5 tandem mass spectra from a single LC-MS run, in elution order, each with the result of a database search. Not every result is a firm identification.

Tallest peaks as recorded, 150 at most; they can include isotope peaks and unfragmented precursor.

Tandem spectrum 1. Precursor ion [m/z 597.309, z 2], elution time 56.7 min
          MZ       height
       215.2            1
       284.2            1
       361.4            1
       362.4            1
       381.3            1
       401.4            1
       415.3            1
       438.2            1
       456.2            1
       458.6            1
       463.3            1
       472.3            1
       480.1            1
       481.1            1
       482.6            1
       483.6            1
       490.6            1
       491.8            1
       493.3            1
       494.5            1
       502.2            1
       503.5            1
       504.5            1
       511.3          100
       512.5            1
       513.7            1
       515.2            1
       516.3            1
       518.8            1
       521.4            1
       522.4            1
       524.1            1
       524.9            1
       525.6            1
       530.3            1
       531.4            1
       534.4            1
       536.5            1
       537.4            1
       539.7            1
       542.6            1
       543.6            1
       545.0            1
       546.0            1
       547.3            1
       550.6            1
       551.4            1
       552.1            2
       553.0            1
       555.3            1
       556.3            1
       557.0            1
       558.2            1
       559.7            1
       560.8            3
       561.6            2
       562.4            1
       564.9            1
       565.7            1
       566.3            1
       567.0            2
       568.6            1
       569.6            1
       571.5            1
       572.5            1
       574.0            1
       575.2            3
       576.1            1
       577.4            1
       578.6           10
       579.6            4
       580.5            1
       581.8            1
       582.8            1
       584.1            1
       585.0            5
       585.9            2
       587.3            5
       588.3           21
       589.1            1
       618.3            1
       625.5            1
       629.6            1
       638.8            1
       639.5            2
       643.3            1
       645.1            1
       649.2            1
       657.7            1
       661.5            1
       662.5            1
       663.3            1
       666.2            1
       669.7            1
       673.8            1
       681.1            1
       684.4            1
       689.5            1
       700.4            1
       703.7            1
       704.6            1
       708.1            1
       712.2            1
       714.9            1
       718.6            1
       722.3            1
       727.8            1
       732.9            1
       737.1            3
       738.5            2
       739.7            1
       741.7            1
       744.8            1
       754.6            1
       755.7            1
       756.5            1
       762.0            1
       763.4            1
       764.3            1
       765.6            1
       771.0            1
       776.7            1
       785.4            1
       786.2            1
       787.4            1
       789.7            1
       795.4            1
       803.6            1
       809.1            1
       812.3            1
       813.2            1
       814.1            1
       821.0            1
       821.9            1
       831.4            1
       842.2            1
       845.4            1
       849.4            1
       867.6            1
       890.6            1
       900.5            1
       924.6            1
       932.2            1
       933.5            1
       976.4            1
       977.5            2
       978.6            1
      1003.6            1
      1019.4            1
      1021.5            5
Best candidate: ATPGEVEESLR[+6.0201] 50%
Labelled peaks: 738.5: y6 | 1021.5: y9 | 511.3: y9²⁺ | 588.3: parent-H2O²⁺

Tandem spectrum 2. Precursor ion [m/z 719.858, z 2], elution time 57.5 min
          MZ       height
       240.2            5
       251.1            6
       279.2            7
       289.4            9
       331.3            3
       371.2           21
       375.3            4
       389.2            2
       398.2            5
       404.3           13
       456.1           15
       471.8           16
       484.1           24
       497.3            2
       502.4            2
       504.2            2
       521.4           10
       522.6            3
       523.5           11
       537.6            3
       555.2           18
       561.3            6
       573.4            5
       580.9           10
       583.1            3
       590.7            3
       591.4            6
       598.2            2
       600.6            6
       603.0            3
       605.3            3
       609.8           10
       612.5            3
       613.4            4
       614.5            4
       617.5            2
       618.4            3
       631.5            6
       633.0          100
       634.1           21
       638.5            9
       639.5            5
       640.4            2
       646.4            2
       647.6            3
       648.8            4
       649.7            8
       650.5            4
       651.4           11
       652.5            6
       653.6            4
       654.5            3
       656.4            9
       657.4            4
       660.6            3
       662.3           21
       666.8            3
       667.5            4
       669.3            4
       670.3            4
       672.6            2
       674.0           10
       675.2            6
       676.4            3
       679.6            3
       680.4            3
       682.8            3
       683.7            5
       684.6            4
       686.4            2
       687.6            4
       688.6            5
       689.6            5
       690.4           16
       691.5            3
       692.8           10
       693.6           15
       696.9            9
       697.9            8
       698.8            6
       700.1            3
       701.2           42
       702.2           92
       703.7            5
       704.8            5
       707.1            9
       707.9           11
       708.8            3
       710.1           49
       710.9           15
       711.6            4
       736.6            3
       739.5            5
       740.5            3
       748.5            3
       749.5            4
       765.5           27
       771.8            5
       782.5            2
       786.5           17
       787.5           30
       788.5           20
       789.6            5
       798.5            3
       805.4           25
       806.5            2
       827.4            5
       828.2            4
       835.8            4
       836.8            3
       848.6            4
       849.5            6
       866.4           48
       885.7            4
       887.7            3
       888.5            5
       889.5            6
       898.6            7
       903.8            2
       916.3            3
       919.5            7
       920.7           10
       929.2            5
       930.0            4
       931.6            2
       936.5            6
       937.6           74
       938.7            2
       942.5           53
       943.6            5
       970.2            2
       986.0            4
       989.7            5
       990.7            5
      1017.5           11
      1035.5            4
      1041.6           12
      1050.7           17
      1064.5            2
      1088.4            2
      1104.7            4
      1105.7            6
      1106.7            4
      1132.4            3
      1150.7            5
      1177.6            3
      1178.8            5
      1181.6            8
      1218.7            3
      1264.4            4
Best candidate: EQMIATNQLDNR[+6.0201] 99%
Elemental formula: C51[13C]6H97N19O22S | Intensity explained: 22% | Organism: Saccharomyces cerevisiae
Labelled peaks: 523.5: y4 | 651.4: y5 | 765.5: y6 | 866.4: y7 | 937.6: y8 | 1050.7: y9 | 1181.6: y10 | 389.2: b3 | 502.4: b4 | 573.4: b5 | 788.5: b7 | 849.5: y7-NH3 | 919.5: y8-H2O | 240.2: b2-H2O | 371.2: b3-H2O | 555.2: b5-H2O | 656.4: b6-H2O | 898.6: b8-H2O | 652.5: y5 iso1 | 789.6: b7 iso1 | 938.7: y8 iso1

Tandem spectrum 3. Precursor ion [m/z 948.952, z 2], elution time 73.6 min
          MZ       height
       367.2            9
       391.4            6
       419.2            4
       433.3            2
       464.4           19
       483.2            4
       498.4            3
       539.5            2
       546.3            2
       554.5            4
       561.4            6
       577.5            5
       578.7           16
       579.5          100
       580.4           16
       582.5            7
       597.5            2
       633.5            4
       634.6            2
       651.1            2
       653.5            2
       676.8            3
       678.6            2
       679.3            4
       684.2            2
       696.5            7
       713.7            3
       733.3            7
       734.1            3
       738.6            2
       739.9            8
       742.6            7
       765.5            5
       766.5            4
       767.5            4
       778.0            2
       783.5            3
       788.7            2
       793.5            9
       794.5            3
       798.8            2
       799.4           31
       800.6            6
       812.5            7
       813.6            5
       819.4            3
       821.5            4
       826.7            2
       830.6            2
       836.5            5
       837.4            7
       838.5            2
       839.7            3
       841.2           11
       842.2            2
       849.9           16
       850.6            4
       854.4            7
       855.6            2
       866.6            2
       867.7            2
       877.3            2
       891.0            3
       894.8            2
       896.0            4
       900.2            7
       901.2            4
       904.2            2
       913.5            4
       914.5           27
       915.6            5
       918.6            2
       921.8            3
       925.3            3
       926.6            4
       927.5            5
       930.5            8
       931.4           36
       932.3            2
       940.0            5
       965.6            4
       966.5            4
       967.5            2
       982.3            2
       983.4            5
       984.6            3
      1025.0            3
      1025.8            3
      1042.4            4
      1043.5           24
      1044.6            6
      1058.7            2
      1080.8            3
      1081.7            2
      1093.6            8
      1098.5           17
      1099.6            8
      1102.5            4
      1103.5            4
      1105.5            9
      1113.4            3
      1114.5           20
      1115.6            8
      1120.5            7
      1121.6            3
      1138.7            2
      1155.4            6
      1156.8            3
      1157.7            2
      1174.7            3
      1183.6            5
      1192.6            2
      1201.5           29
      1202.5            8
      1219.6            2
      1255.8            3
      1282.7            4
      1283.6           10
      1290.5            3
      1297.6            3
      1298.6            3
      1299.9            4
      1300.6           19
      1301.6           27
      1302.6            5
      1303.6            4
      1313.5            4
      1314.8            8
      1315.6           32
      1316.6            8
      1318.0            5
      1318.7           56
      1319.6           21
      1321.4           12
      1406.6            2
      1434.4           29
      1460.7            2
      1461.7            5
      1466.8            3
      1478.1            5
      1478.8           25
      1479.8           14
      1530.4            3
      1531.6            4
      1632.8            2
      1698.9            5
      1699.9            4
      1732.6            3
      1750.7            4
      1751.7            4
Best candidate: VVGYYNSAEDGYPDTLK[+6.0201] 99%
Elemental formula: C79[13C]6H123N19O30 | Intensity explained: 57% | Organism: Saccharomyces cerevisiae
Labelled peaks: 367.2: y3 | 579.5: y5 | 799.4: y7 | 914.5: y8 | 1043.5: y9 | 1114.5: y10 | 1201.5: y11 | 1315.6: y12 | 1478.8: y13 | 739.9: y13²⁺ | 849.9: y15²⁺ | 419.2: b4 | 696.5: b6 | 783.5: b7 | 854.4: b8 | 983.4: b9 | 1098.5: b10 | 1155.4: b11 | 1318.7: b12 | 464.4: y4-H2O | 1183.6: y11-H2O | 1297.6: y12-H2O | 1298.6: y12-NH3 | 1460.7: y13-H2O | 1461.7: y13-NH3 | 679.3: b6-NH3 | 836.5: b8-H2O | 837.4: b8-NH3 | 1300.6: b12-H2O | 1301.6: b12-NH3 | 580.4: y5 iso1 | 800.6: y7 iso1 | 838.5: b8-NH3 iso1 | 855.6: b8 iso1 | 915.6: y8 iso1 | 984.6: b9 iso1 | 1044.6: y9 iso1 | 1099.6: b10 iso1 | 1115.6: y10 iso1 | 1202.5: y11 iso1 | 1302.6: b12-NH3 iso1 | 1316.6: y12 iso1 | 1319.6: b12 iso1 | 1479.8: y13 iso1

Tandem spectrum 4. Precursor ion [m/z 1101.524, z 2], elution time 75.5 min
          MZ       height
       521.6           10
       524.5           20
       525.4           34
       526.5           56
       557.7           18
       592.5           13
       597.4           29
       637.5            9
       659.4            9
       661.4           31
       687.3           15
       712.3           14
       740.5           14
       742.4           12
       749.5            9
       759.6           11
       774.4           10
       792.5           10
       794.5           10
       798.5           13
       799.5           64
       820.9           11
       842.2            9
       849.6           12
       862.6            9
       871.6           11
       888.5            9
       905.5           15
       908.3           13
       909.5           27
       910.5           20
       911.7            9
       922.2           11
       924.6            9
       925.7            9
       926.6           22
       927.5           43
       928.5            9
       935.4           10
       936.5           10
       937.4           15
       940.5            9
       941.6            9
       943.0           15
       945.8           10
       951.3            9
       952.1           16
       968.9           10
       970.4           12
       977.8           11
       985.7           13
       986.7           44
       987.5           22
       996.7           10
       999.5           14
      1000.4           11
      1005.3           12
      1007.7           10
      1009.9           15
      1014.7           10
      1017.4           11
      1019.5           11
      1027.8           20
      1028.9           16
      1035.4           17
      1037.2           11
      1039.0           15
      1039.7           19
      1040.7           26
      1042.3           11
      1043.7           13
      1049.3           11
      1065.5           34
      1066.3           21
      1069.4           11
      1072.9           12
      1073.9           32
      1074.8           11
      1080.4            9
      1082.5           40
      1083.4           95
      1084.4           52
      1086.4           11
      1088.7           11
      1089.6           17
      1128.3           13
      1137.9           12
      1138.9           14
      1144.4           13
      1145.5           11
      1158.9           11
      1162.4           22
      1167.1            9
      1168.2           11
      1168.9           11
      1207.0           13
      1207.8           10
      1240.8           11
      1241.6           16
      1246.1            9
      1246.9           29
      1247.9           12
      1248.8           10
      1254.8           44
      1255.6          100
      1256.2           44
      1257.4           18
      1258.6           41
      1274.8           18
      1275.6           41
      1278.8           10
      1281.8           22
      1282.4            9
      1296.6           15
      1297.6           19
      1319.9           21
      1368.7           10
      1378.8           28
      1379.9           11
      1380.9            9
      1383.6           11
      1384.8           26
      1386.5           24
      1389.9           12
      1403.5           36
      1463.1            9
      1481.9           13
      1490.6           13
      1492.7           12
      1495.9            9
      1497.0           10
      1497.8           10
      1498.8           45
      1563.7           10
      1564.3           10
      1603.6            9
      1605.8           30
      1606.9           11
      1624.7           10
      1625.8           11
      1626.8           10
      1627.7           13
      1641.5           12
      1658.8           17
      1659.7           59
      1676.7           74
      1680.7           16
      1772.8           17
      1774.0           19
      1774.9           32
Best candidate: NNAQFENSEQIQSDAPYLK[+6.0201] 99%
Elemental formula: C88[13C]6H142N26O35 | Intensity explained: 20% | Organism: Saccharomyces cerevisiae
Labelled peaks: 526.5: y4 | 597.4: y5 | 799.5: y7 | 927.5: y8 | 1040.7: y9 | 1384.8: y12 | 1498.8: y13 | 1774.9: y15 | 905.5: b8 | 1275.6: b11 | 1490.6: b13 | 1676.7: b15 | 687.3: b6-NH3 | 1258.6: b11-NH3 | 1658.8: b15-H2O | 928.5: y8 iso1

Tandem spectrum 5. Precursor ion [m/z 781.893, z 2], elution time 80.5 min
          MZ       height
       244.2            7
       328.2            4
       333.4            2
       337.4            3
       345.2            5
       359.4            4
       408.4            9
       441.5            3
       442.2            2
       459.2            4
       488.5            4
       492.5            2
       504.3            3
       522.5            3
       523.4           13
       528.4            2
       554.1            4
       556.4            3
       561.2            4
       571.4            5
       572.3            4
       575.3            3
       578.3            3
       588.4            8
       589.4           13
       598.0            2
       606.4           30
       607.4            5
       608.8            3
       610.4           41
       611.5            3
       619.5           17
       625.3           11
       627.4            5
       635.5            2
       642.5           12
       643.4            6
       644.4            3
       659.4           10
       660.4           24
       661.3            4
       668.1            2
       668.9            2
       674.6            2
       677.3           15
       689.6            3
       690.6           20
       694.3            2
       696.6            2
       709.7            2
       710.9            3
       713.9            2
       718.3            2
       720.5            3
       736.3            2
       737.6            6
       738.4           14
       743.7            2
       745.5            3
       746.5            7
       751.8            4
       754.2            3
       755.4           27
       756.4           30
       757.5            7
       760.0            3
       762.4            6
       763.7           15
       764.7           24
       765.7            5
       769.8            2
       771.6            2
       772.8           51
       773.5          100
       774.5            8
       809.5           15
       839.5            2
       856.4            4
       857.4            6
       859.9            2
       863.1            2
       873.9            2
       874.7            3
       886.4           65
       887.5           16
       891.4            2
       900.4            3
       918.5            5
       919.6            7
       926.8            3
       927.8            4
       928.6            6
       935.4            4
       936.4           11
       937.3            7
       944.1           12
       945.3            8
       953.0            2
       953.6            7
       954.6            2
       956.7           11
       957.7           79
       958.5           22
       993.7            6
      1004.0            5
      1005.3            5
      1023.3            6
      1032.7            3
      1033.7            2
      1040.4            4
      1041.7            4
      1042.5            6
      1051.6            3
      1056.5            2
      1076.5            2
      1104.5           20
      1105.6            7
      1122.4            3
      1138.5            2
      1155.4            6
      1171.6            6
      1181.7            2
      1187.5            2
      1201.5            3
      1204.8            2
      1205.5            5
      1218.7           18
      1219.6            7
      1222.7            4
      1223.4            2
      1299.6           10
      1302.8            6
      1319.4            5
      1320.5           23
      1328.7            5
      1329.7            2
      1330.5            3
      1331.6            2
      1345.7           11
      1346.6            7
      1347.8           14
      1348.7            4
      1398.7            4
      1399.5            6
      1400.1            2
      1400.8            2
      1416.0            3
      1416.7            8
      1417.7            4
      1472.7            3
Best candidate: TNENFAIYSDALAK[+6.0201] 99%
Elemental formula: C63[13C]6H105N17O24 | Intensity explained: 56% | Organism: Saccharomyces cerevisiae
Labelled peaks: 337.4: y3 | 408.4: y4 | 523.4: y5 | 610.4: y6 | 773.5: y7 | 886.4: y8 | 957.7: y9 | 1104.5: y10 | 1218.7: y11 | 1347.8: y12 | 345.2: b3 | 459.2: b4 | 606.4: b5 | 677.3: b6 | 1040.4: b9 | 755.4: y7-H2O | 756.4: y7-NH3 | 328.2: b3-NH3 | 588.4: b5-H2O | 589.4: b5-NH3 | 659.4: b6-H2O | 660.4: b6-NH3 | 935.4: b8-H2O | 936.4: b8-NH3 | 1138.5: b10-NH3 | 578.3: a5 | 772.8: parent-H2O²⁺ | 607.4: b5 iso1 | 611.5: y6 iso1 | 661.3: b6-NH3 iso1 | 757.5: y7-NH3 iso1 | 774.5: y7 iso1 | 887.5: y8 iso1 | 937.3: b8-NH3 iso1 | 958.5: y9 iso1 | 1105.6: y10 iso1 | 1219.6: y11 iso1 | 1348.7: y12 iso1

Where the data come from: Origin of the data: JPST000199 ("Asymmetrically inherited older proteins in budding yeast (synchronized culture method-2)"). In terms of species, the sample is from Saccharomyces cerevisiae. Experimental condition: run type: fraction series; material: mother cells; time: one synchronized cell cycle from virgin G1 cells; fraction: 3. Digestion enzyme: trypsin. Analysis was carried out on LTQ Orbitrap. The fragment scans are low resolution (about ±0.5 m/z).